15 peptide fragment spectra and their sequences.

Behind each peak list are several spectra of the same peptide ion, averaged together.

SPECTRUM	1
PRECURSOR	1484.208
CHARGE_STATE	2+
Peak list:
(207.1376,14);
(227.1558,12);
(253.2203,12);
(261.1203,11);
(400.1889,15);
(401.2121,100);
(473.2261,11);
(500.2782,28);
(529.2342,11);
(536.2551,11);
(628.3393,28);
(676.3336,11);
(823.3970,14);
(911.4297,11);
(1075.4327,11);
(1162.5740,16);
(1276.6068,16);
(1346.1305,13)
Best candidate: YIPSNTFSYYDQVLDTTAM(ox)LGAVPER
Conf.: 0.90
Calculated monoisotopic mass: 2966.4008 Da | Share of listed intensity explained: 61% | Order not fixed by the main ion series: Y1-I2, P3-T6, S8-L14, D15-L20, G21-A22, P24-R26
Matched peaks: 401.21: y3+, 500.28: y4+, 628.34: y6+, 676.33: b6+, 823.40: b7+, 1276.61: y12+, 1346.13: y24++

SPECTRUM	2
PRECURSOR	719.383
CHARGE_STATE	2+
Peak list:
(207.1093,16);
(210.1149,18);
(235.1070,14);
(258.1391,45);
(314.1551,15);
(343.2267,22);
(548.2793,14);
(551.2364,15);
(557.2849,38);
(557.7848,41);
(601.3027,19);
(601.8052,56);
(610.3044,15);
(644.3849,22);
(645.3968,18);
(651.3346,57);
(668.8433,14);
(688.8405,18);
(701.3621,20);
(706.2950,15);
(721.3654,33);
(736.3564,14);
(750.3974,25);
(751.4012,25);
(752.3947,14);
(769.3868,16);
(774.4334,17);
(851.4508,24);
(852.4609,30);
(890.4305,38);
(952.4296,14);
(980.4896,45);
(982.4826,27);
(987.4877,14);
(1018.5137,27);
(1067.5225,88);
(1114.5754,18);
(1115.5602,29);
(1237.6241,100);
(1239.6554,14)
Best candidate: TVGLSETVFEVTR
Conf.: 0.99
Calculated monoisotopic mass: 1436.7511 Da | Share of listed intensity explained: 39% | Order not fixed by the main ion series: F9-R13
Matched peaks: 258.14: b3+, 610.30: y11-H2O++, 651.33: y5+, 668.84: y12++, 750.40: y6+, 769.39: b8-H2O+, 851.45: y7+, 980.49: y8+, 1067.52: y9+, 1237.62: y11+

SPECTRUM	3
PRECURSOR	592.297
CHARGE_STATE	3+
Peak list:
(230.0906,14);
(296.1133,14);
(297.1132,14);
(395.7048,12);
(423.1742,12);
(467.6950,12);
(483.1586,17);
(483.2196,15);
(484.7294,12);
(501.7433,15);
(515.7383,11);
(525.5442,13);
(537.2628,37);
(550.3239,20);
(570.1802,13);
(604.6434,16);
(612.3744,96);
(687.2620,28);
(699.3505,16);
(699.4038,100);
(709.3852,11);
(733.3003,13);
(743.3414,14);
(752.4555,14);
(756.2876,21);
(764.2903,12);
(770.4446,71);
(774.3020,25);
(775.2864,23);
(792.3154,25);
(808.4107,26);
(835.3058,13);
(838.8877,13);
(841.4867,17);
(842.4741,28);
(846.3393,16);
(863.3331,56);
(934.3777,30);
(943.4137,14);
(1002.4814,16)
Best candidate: VPC(cam)SSSSSAAAASPVQLR
Conf.: 0.90
Calculated monoisotopic mass: 1773.8679 Da | Share of listed intensity explained: 47% | Order not fixed by the main ion series: V1-S8, P14-R18
Matched peaks: 612.37: y5+, 687.26: b7-H2O+, 699.40: y6+, 770.44: y7+, 774.30: b8-H2O+, 792.32: b8+, 841.49: y8+, 863.33: b9+, 934.38: b10+

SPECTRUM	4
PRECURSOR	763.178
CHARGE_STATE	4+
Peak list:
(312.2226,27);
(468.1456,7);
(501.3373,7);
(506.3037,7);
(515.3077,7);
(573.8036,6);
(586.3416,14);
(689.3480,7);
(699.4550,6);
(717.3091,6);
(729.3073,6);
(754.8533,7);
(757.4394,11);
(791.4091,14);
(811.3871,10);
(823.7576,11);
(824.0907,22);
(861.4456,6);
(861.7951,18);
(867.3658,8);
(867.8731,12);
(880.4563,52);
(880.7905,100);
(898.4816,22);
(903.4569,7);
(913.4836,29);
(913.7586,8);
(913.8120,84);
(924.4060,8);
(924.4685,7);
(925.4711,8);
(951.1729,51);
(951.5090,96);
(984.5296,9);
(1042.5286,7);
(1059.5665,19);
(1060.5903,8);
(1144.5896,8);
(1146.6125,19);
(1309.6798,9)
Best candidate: VVLVGLVC(cam)AQDRPELRPTMSEVVQLLK
Conf.: 0.90
Calculated monoisotopic mass: 3048.6828 Da | Share of listed intensity explained: 71% | Order not fixed by the main ion series: V7-E14, L15-E21, Q24-K27
Matched peaks: 312.22: b3+, 501.34: y4+, 699.46: y6+, 757.44: y13++, 823.76: y21+++, 824.09: y21+++ M+1, 861.45: y22+++, 880.46: y23+++, 880.79: y23+++ M+1, 898.48: y8-NH3+, 913.48: y24+++, 913.81: y24+++ M+1, 951.17: y25+++, 951.51: y25+++ M+1, 1059.57: b19-NH3++

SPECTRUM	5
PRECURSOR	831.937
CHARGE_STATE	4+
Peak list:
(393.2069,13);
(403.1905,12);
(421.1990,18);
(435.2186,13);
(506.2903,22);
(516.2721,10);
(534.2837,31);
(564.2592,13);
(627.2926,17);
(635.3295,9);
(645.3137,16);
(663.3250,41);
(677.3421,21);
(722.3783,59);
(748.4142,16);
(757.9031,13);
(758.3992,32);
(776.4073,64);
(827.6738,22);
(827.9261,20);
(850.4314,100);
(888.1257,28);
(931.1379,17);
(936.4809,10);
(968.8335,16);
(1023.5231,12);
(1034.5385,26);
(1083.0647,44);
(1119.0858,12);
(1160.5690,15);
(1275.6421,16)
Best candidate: VGTYIELPSEAPPVIEDHRPPPGWPSSGVIK
Conf.: 0.90
Calculated monoisotopic mass: 3323.7190 Da | Share of listed intensity explained: 88% | Order not fixed by the main ion series: V1-Y4, P8-A11, P13-V14, I15-D17, H18-K31
Matched peaks: 393.21: a4+, 403.19: b4-H2O+, 421.20: b4+, 435.22: GTYI internal, 506.29: a5+, 516.27: b5-H2O+, 534.28: b5+, 635.33: a6+, 645.31: b6-H2O+, 663.33: b6+, 722.38: y20+++, 748.41: a7+, 757.90: y14++, 758.40: b7-H2O+, 776.41: b7+, 827.67: precursor-NH3++++, 827.93: precursor-NH3++++ M+1, 850.43: y24+++, 888.13: y25+++, 931.14: y26+++, 936.48: y17++, 968.83: y27+++, 1034.54: y19++, 1083.06: y20++, 1160.57: b11+

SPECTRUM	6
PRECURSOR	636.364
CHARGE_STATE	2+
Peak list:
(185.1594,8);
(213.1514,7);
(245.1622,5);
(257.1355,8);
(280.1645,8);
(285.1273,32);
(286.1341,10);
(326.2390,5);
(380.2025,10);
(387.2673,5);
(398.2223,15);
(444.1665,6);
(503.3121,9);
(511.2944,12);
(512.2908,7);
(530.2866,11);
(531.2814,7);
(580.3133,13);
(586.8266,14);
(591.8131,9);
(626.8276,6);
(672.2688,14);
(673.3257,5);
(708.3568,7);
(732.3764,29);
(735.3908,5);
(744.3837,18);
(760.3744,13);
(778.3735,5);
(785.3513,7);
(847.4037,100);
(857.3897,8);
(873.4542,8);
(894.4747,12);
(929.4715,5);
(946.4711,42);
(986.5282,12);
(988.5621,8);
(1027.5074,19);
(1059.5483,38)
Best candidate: VLLVDGGDIDKK
Conf.: 0.99
Calculated monoisotopic mass: 1270.7133 Da | Share of listed intensity explained: 47% | Order not fixed by the main ion series: G6-D8, I9-K12
Matched peaks: 185.16: a2+, 286.13: GDI internal, 326.24: b3+, 503.31: y4+, 530.29: y10++, 586.83: y11++, 732.38: y7+, 847.40: y8+, 946.47: y9+, 1059.55: y10+

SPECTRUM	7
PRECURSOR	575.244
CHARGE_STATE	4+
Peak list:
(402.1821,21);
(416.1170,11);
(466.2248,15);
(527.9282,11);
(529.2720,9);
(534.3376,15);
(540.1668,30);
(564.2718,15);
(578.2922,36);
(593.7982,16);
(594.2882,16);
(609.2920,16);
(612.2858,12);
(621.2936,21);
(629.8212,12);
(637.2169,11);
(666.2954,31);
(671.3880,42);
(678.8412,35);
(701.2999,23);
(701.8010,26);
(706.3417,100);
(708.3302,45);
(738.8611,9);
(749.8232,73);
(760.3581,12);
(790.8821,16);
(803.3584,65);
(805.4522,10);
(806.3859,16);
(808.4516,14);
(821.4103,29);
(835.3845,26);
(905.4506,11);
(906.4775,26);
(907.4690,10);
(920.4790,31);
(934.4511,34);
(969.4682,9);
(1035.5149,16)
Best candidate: YTDC(cam)PYPC(cam)DGTC(cam)HHLVFR
Conf.: 0.90
Calculated monoisotopic mass: 2296.9452 Da | Share of listed intensity explained: 27% | Order not fixed by the main ion series: Y1-C4, D9-C12, L15-R18
Matched peaks: 534.34: y4+, 540.17: b4+, 612.29: y10-H2O++, 621.29: y10++, 637.22: b5+, 671.39: y5+, 701.30: y11++, 701.80: y11++ M+1, 749.82: y12++, 808.45: y6+

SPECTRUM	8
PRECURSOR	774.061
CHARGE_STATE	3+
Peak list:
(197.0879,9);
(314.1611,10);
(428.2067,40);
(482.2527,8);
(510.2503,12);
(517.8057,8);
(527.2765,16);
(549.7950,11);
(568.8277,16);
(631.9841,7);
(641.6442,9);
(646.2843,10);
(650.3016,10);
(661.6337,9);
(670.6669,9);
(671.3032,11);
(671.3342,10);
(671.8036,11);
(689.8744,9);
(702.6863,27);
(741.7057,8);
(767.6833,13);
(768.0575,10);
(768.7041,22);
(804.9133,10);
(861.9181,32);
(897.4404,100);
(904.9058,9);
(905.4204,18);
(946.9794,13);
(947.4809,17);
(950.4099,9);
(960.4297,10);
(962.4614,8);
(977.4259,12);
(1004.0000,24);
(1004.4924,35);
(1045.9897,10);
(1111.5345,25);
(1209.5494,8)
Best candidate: VDVNVADNDGWTPLHLAIQSR
Conf.: 0.90
Calculated monoisotopic mass: 2319.1608 Da | Share of listed intensity explained: 56% | Order not fixed by the main ion series: V1-D2, D7-D9, G10-T12, P13-R21
Matched peaks: 197.09: b2-H2O+, 314.16: b3+, 428.21: b4+, 510.25: b5-NH3+, 517.81: y9++, 527.28: b5+, 689.87: y12++, 702.69: y19+++, 768.06: precursor-H2O+++, 861.92: y15++, 897.44: y16++, 946.98: y17++, 947.48: y17++ M+1, 1004.00: y18++, 1004.49: y18++ M+1

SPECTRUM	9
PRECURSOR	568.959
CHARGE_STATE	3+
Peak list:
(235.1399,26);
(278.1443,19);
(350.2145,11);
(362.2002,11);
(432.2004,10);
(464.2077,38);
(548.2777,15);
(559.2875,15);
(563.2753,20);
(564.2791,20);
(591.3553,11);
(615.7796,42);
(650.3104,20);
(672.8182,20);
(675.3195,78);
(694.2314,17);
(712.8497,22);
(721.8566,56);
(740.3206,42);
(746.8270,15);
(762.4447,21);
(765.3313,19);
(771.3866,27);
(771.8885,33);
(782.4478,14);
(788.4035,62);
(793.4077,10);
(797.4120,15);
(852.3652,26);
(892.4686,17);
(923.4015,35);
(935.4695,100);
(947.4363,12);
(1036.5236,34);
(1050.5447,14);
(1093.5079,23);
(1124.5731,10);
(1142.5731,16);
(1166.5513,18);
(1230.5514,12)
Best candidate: YVVIHGIASDSVAN(deam)MK
Conf.: 0.99
Calculated monoisotopic mass: 1703.8553 Da | Share of listed intensity explained: 47% | Order not fixed by the main ion series: G6-I7, A13-N14, M15-K16
Matched peaks: 235.14: a2+, 278.14: y2+, 350.21: VIH internal, 362.20: b3+, 464.21: y4+, 563.28: y5+, 615.78: y12++, 650.31: y6+, 712.85: y14-H2O++, 721.86: y14++, 765.33: y7+, 771.39: y15++, 771.89: y15++ M+1, 782.45: b7+, 852.37: y8+, 923.40: y9+, 1093.51: y11+, 1124.57: b11-H2O+, 1142.57: b11+, 1230.55: y12+

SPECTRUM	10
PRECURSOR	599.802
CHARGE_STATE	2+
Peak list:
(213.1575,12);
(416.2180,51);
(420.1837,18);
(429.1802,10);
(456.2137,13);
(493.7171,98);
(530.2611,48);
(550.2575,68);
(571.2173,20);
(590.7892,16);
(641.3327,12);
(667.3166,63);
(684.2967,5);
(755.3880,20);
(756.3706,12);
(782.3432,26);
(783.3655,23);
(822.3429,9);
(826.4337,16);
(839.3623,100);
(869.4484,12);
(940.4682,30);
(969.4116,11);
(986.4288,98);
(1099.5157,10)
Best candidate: VLFGDHNPSGR
Conf.: 0.99
Calculated monoisotopic mass: 1197.5891 Da | Share of listed intensity explained: 81% | Order not fixed by the main ion series: P8-R11
Matched peaks: 213.16: b2+, 416.22: y4+, 420.18: y8++, 493.72: y9++, 530.26: y5+, 550.26: y10++, 590.79: precursor-H2O++, 667.32: y6+, 782.34: y7+, 783.37: b7+, 822.34: y8-NH3+, 839.36: y8+, 969.41: y9-NH3+, 986.43: y9+, 1099.52: y10+

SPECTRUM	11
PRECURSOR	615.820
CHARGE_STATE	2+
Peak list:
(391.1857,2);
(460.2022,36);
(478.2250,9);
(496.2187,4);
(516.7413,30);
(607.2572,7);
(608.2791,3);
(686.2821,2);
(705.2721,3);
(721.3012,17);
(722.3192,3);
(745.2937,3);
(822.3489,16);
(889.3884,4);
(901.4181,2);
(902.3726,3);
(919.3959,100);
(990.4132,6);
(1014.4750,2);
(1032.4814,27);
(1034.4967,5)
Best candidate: VVLPTNESSER
Conf.: 0.99
Calculated monoisotopic mass: 1229.6252 Da | Share of listed intensity explained: 87% | Order not fixed by the main ion series: S9-R11
Matched peaks: 391.19: y3+, 460.20: y8++, 478.23: y4+, 516.74: y9++, 607.26: y5+, 721.30: y6+, 822.35: y7+, 902.37: y8-NH3+, 919.40: y8+, 1014.48: y9-H2O+, 1032.48: y9+

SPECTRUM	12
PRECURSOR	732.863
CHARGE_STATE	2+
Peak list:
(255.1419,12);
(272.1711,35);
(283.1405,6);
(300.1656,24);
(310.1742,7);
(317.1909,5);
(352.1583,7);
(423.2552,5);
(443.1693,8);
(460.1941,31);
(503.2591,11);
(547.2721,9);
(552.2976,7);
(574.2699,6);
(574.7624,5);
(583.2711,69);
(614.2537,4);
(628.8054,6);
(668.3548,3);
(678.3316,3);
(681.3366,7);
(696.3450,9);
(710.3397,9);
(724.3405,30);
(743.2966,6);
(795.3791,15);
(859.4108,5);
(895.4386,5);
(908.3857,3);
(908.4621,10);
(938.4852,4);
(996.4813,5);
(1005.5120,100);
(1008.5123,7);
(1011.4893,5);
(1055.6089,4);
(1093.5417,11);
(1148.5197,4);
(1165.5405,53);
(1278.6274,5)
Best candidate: WLC(cam)PLNEELYK
Conf.: 0.99
Calculated monoisotopic mass: 1463.7119 Da | Share of listed intensity explained: 77% | Order not fixed by the main ion series: Y10-K11
Matched peaks: 272.17: a2+, 300.17: b2+, 310.17: y2+, 423.26: y3+, 460.19: b3+, 503.26: y8++, 552.30: y4+, 574.27: y9-H2O++, 574.76: y9-NH3++, 583.27: y9++, 681.34: y5+, 696.35: PLNEEL internal, 724.34: precursor-NH3++, 795.38: y6+, 908.46: y7+, 1005.51: y8+, 1148.52: y9-NH3+, 1165.54: y9+, 1278.63: y10+

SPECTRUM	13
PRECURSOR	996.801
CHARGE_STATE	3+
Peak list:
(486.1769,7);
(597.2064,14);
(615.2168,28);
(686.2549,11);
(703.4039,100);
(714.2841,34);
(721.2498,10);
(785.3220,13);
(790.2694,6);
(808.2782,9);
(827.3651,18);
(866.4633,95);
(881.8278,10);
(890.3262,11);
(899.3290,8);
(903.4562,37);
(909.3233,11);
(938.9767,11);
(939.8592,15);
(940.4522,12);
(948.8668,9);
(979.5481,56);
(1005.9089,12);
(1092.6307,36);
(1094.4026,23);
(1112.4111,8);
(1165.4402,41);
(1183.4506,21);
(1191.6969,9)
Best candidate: W(ox)NYDGSSTGQAPGEDSEVILYPQAIFK
Conf.: 0.90
Calculated monoisotopic mass: 2987.3825 Da | Share of listed intensity explained: 74% | Order not fixed by the main ion series: W1-Q10, P12-E17, P22-K27
Matched peaks: 486.18: PGEDS internal, 615.22: PGEDSE internal, 703.40: y6+, 721.25: b6-H2O+, 808.28: b7-H2O+, 866.46: y7+, 903.46: y16++, 909.32: b8-H2O+, 938.98: y17++, 979.55: y8+, 1092.63: y9+, 1094.40: b10-H2O+, 1112.41: b10+, 1165.44: b11-H2O+, 1183.45: b11+, 1191.70: y10+

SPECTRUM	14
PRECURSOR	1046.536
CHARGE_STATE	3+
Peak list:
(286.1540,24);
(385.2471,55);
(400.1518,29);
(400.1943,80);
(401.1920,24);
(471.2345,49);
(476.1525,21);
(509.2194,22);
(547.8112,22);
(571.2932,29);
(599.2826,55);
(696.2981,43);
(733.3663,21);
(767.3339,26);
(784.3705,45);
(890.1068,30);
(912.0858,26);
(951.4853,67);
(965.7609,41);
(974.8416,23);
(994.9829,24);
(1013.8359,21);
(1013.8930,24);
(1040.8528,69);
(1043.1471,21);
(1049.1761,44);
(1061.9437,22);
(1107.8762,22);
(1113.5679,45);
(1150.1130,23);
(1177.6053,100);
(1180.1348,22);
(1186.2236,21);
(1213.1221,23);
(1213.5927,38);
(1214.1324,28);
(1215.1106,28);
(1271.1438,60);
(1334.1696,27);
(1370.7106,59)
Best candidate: VWNAQNAGASAVLVVDDKDEPLITMDLPR
Conf.: 0.90
Calculated monoisotopic mass: 3136.5863 Da | Share of listed intensity explained: 52% | Order not fixed by the main ion series: V1-W2, G8-A9, S10-D26, L27-R29
Matched peaks: 286.15: b2+, 385.25: y3+, 400.19: b3+, 401.19: b3+ M+1, 471.23: b4+, 571.29: a5+, 599.28: b5+, 696.30: b6-NH3+, 767.33: b7-NH3+, 784.37: b7+, 951.49: y27+++, 1040.85: precursor-NH3+++, 1113.57: y20++, 1177.61: y22++, 1213.12: y23++, 1334.17: y25++

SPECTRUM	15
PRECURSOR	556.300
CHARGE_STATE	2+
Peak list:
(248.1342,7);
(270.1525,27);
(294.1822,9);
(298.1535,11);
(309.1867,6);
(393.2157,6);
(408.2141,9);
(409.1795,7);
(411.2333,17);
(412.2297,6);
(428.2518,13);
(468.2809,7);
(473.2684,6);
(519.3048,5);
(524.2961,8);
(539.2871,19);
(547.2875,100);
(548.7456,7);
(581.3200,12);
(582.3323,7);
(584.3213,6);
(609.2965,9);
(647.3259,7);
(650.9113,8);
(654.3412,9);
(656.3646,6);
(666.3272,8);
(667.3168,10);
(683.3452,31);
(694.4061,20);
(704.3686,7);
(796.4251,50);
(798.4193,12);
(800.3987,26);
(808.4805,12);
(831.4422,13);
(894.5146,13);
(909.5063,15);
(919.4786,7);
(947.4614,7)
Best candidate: W(ox)LLQFGGFK
Conf.: 0.99
Calculated monoisotopic mass: 1110.5862 Da | Share of listed intensity explained: 57% | Order not fixed by the main ion series: Q4-F5, F8-K9
Matched peaks: 294.18: y2+, 298.15: b2-H2O+, 408.21: y4+, 409.18: FGGF internal, 411.23: b3-H2O+, 412.23: b3-H2O+ M+1, 539.29: b4-H2O+, 547.29: precursor-H2O++, 666.33: y6-NH3+, 683.35: y6+, 704.37: b5+, 796.43: y7+, 800.40: b7-H2O+, 909.51: y8+, 947.46: b8-H2O+

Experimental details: organism=Zea mays. Ions fragmented via CID.